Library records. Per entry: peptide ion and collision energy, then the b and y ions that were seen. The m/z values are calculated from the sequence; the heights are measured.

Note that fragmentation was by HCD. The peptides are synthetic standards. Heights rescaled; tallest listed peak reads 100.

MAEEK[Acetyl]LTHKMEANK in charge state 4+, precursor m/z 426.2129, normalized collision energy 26
m/z = 147.113 | h = 14 | label = y1
m/z = 203.085 | h = 17 | label = b2
m/z = 261.156 | h = 5 | label = y2
m/z = 296.642 | h = 2 | label = y5++
m/z = 320.164 | h = 2 | label = y8+++
m/z = 332.127 | h = 5 | label = b3
m/z = 332.193 | h = 13 | label = y3
m/z = 360.689 | h = 8 | label = y6++
m/z = 414.561 | h = 8 | label = y10+++
m/z = 429.219 | h = 28 | label = y7++
m/z = 457.575 | h = 6 | label = y11+++
m/z = 461.170 | h = 5 | label = b4
m/z = 461.235 | h = 7 | label = y4
m/z = 479.742 | h = 53 | label = y8++
m/z = 500.589 | h = 11 | label = y12+++
m/z = 524.268 | h = 73 | label = y13+++
m/z = 536.284 | h = 45 | label = y9++
m/z = 592.276 | h = 21 | label = y5
m/z = 621.337 | h = 49 | label = y10++
m/z = 631.276 | h = 2 | label = b5
m/z = 685.858 | h = 100 | label = y11++
m/z = 720.371 | h = 17 | label = y6
m/z = 750.380 | h = 28 | label = y12++
m/z = 857.430 | h = 6 | label = y7
m/z = 958.477 | h = 5 | label = y8
m/z = 1071.562 | h = 2 | label = y9
m/z = 1110.561 | h = 1 | label = b9

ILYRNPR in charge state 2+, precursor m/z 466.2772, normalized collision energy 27
m/z = 175.119 | h = 63 | label = y1
m/z = 227.175 | h = 100 | label = b2
m/z = 272.172 | h = 69 | label = y2
m/z = 353.193 | h = 43 | label = y5++
m/z = 386.215 | h = 40 | label = y3
m/z = 409.735 | h = 31 | label = y6++
m/z = 542.316 | h = 11 | label = y4
m/z = 546.340 | h = 23 | label = b4
m/z = 660.383 | h = 54 | label = b5
m/z = 705.379 | h = 14 | label = y5
m/z = 757.436 | h = 23 | label = b6

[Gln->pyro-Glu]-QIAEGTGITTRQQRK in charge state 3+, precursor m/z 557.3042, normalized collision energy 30
m/z = 147.113 | h = 1 | label = y1
m/z = 225.123 | h = 3 | label = b2
m/z = 296.160 | h = 10 | label = b3
m/z = 408.744 | h = 1 | label = y6++
m/z = 425.203 | h = 2 | label = b4
m/z = 459.267 | h = 9 | label = y7++
m/z = 515.809 | h = 3 | label = y8++
m/z = 544.320 | h = 22 | label = y9++
m/z = 594.844 | h = 15 | label = y10++
m/z = 623.355 | h = 100 | label = y11++
m/z = 687.876 | h = 31 | label = y12++
m/z = 723.395 | h = 17 | label = y13++

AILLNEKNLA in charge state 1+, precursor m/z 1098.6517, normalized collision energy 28
m/z = 185.128 | h = 12 | label = b2
m/z = 298.213 | h = 48 | label = b3
m/z = 317.182 | h = 3 | label = y3
m/z = 411.297 | h = 17 | label = b4
m/z = 445.277 | h = 42 | label = y4
m/z = 525.340 | h = 14 | label = b5
m/z = 574.320 | h = 23 | label = y5
m/z = 654.382 | h = 39 | label = b6
m/z = 688.362 | h = 28 | label = y6
m/z = 782.477 | h = 22 | label = b7
m/z = 801.446 | h = 19 | label = y7
m/z = 896.520 | h = 71 | label = b8
m/z = 914.531 | h = 19 | label = y8
m/z = 1009.604 | h = 100 | label = b9
m/z = 1027.615 | h = 2 | label = y9

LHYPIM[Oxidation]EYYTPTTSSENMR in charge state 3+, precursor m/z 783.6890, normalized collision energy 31
m/z = 175.119 | h = 8 | label = y1
m/z = 251.150 | h = 38 | label = b2
m/z = 386.197 | h = 5 | label = b6++
m/z = 414.214 | h = 32 | label = b3
m/z = 420.202 | h = 6 | label = y3
m/z = 450.718 | h = 15 | label = b7++
m/z = 511.732 | h = 15 | label = y9++
m/z = 549.245 | h = 6 | label = y4
m/z = 562.256 | h = 8 | label = y10++
m/z = 624.350 | h = 7 | label = b5
m/z = 636.277 | h = 14 | label = y5
m/z = 723.309 | h = 26 | label = y6
m/z = 771.386 | h = 10 | label = b6
m/z = 824.357 | h = 31 | label = y7
m/z = 900.428 | h = 26 | label = b7
m/z = 925.404 | h = 23 | label = y8
m/z = 1022.457 | h = 100 | label = y9
m/z = 1063.492 | h = 23 | label = b8
m/z = 1123.505 | h = 11 | label = y10
m/z = 1226.555 | h = 8 | label = b9
m/z = 1286.568 | h = 5 | label = y11

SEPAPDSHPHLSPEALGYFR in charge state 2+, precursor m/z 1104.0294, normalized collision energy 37
m/z = 175.119 | h = 12 | label = y1
m/z = 217.082 | h = 10 | label = b2
m/z = 314.135 | h = 9 | label = b3
m/z = 322.187 | h = 5 | label = y2
m/z = 385.172 | h = 7 | label = b4
m/z = 542.272 | h = 8 | label = y4
m/z = 645.336 | h = 3 | label = y11++
m/z = 655.356 | h = 4 | label = y5
m/z = 693.862 | h = 7 | label = y12++
m/z = 726.393 | h = 14 | label = y6
m/z = 805.907 | h = 6 | label = y14++
m/z = 821.342 | h = 7 | label = b8
m/z = 911.947 | h = 9 | label = y16++
m/z = 952.489 | h = 27 | label = y8
m/z = 995.992 | h = 6 | label = y18++
m/z = 1039.521 | h = 37 | label = y9
m/z = 1055.454 | h = 4 | label = b10
m/z = 1152.605 | h = 22 | label = y10
m/z = 1168.538 | h = 4 | label = b11
m/z = 1289.664 | h = 18 | label = y11
m/z = 1386.716 | h = 100 | label = y12
m/z = 1610.807 | h = 3 | label = y14

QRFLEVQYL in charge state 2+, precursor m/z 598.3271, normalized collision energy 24
m/z = 132.102 | h = 7 | label = y1
m/z = 285.167 | h = 2 | label = b2
m/z = 295.165 | h = 58 | label = y2
m/z = 337.685 | h = 1 | label = b5++
m/z = 387.219 | h = 6 | label = b6++
m/z = 423.224 | h = 8 | label = y3
m/z = 451.248 | h = 37 | label = b7++
m/z = 522.292 | h = 3 | label = y4
m/z = 532.780 | h = 33 | label = b8++
m/z = 545.319 | h = 7 | label = b4
m/z = 651.335 | h = 1 | label = y5
m/z = 674.362 | h = 18 | label = b5
m/z = 773.430 | h = 31 | label = b6
m/z = 901.489 | h = 100 | label = b7
m/z = 1064.552 | h = 10 | label = b8

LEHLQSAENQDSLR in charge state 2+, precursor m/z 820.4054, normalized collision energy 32
m/z = 175.119 | h = 12 | label = y1
m/z = 243.134 | h = 4 | label = b2
m/z = 288.203 | h = 3 | label = y2
m/z = 375.235 | h = 30 | label = y3
m/z = 380.193 | h = 100 | label = b3
m/z = 490.262 | h = 6 | label = y4
m/z = 493.277 | h = 23 | label = b4
m/z = 618.321 | h = 4 | label = y5
m/z = 621.336 | h = 14 | label = b5
m/z = 630.813 | h = 2 | label = y11++
m/z = 699.342 | h = 71 | label = y12++
m/z = 708.367 | h = 5 | label = b6
m/z = 732.363 | h = 18 | label = y6
m/z = 763.863 | h = 6 | label = y13++
m/z = 779.405 | h = 3 | label = b7
m/z = 861.406 | h = 17 | label = y7
m/z = 908.447 | h = 3 | label = b8
m/z = 932.443 | h = 25 | label = y8
m/z = 1019.475 | h = 79 | label = y9
m/z = 1147.534 | h = 89 | label = y10
m/z = 1260.618 | h = 64 | label = y11
m/z = 1265.576 | h = 4 | label = b11
m/z = 1397.677 | h = 6 | label = y12

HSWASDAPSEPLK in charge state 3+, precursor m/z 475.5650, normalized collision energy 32
m/z = 147.113 | h = 33 | label = y1
m/z = 225.098 | h = 16 | label = b2
m/z = 241.611 | h = 1 | label = b4++
m/z = 260.197 | h = 5 | label = y2
m/z = 285.127 | h = 1 | label = b5++
m/z = 335.692 | h = 66 | label = y6++
m/z = 357.250 | h = 62 | label = y3
m/z = 371.211 | h = 3 | label = y7++
m/z = 411.178 | h = 15 | label = b3
m/z = 482.215 | h = 19 | label = b4
m/z = 486.292 | h = 7 | label = y4
m/z = 569.247 | h = 8 | label = b5
m/z = 573.324 | h = 37 | label = y5
m/z = 670.377 | h = 100 | label = y6
m/z = 684.274 | h = 71 | label = b6
m/z = 741.414 | h = 7 | label = y7
m/z = 755.311 | h = 14 | label = b7
m/z = 856.441 | h = 4 | label = y8
m/z = 943.473 | h = 2 | label = y9

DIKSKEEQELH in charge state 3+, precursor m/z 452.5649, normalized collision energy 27
m/z = 156.077 | h = 54 | label = y1
m/z = 229.118 | h = 10 | label = b2
m/z = 269.161 | h = 15 | label = y2
m/z = 351.195 | h = 3 | label = b6++
m/z = 357.213 | h = 1 | label = b3
m/z = 398.203 | h = 5 | label = y3
m/z = 415.716 | h = 3 | label = b7++
m/z = 444.245 | h = 2 | label = b4
m/z = 456.725 | h = 5 | label = y7++
m/z = 479.746 | h = 1 | label = b8++
m/z = 500.241 | h = 47 | label = y8++
m/z = 526.262 | h = 5 | label = y4
m/z = 544.267 | h = 6 | label = b9++
m/z = 564.288 | h = 100 | label = y9++
m/z = 572.340 | h = 1 | label = b5
m/z = 600.809 | h = 3 | label = b10++
m/z = 620.830 | h = 2 | label = y10++
m/z = 655.305 | h = 5 | label = y5
m/z = 784.347 | h = 5 | label = y6
m/z = 912.442 | h = 2 | label = y7
m/z = 999.474 | h = 3 | label = y8

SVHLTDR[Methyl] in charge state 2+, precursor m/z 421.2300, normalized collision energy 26
m/z = 187.108 | h = 3 | label = b2
m/z = 189.135 | h = 11 | label = y1
m/z = 324.167 | h = 12 | label = b3
m/z = 328.180 | h = 100 | label = y5++
m/z = 377.714 | h = 5 | label = y6++
m/z = 405.209 | h = 16 | label = y3
m/z = 437.251 | h = 2 | label = b4
m/z = 518.293 | h = 31 | label = y4
m/z = 655.352 | h = 19 | label = y5

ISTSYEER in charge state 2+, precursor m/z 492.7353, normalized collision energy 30
m/z = 175.119 | h = 8 | label = y1
m/z = 201.123 | h = 23 | label = b2
m/z = 298.637 | h = 2 | label = y4++
m/z = 304.162 | h = 11 | label = y2
m/z = 342.153 | h = 2 | label = y5++
m/z = 392.677 | h = 3 | label = y6++
m/z = 433.204 | h = 12 | label = y3
m/z = 596.267 | h = 24 | label = y4
m/z = 683.299 | h = 41 | label = y5
m/z = 784.347 | h = 84 | label = y6
m/z = 871.379 | h = 100 | label = y7